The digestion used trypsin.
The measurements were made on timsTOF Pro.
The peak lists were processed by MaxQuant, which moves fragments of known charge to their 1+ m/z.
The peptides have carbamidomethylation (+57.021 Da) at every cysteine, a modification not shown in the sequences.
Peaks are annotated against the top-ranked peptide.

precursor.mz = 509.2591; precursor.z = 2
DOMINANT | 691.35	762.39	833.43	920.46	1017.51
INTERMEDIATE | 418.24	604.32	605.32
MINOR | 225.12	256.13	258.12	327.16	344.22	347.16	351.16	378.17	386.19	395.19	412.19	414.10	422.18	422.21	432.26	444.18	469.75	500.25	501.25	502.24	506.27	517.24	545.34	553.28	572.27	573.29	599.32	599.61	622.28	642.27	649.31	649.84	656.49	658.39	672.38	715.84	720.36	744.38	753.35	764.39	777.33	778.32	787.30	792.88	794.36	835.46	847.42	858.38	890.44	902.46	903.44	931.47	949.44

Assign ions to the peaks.
418.24 y4, 604.32 y5 +W, 691.35 y6 +S, 762.39 y7 +A, 833.43 y8 +A, 920.46 y9 +S, 256.13 b3 +PSA, 327.16 b4 +A, 744.38 y7-H2O, 902.46 y9-H2O, 903.44 y9-NH3, 500.25 p-H2O 2+, 1017.51 p

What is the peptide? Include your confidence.
PSAASWVGSR
ID confidence: 0.99
Also possible: none in contention

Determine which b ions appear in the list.
b3 and b4.